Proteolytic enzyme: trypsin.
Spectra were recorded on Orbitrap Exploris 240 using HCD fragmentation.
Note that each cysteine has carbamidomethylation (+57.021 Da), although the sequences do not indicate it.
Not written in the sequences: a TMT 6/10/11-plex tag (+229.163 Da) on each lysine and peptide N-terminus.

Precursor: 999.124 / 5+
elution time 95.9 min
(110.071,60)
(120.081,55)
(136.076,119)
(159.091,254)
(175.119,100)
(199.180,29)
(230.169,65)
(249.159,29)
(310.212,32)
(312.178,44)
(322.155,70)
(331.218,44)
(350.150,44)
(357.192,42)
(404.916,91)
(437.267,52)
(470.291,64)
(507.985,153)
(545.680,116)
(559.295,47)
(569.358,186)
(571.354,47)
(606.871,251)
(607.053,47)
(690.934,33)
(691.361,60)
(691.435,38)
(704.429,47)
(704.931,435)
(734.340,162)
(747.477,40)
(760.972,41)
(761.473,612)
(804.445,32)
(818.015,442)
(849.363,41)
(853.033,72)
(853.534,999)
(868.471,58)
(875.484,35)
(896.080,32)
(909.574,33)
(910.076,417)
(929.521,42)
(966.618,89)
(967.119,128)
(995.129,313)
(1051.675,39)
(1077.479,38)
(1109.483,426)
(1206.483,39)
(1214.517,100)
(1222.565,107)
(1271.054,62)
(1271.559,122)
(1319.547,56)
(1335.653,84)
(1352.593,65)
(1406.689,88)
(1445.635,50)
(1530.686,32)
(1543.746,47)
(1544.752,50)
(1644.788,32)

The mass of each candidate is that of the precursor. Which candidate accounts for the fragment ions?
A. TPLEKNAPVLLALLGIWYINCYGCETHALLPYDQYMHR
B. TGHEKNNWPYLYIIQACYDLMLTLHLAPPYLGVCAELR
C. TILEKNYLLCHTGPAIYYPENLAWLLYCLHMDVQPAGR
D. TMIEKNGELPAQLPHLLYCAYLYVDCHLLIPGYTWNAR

Candidate A, TPLEKNAPVLLALLGIWYINCYGCETHALLPYDQYMHR.

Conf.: 99%
Assigned peaks: Imm-H (110.071), Imm-Y (136.076), Imm-W (159.091), y1 (175.119), intact tag (230.169), int PVL (310.212), y2 (312.178), int WY-CO (322.155), b1 (331.218), int WY (350.150), int GIW (357.192), b6(2+) (571.354), b7(2+) (606.871), b9(2+) (704.931), y5 (734.340), b10(2+) (761.473), b11(2+) (818.015), y6 (849.363), b12(2+) (853.534), b13(2+) (910.076), b14(2+) (966.618), b14(2+)+i (967.119), b15(2+) (995.129), b16(2+) (1051.675), y17(2+) (1077.479), y8 (1109.483), y19(2+) (1214.517), y9 (1222.565), y20(2+) (1271.054), y20(2+)+i (1271.559), y10 (1335.653), y21(2+) (1352.593), y11 (1406.689), y22(2+) (1445.635), y24(2+) (1530.686), y12 (1543.746), y12+i (1544.752), y13 (1644.788)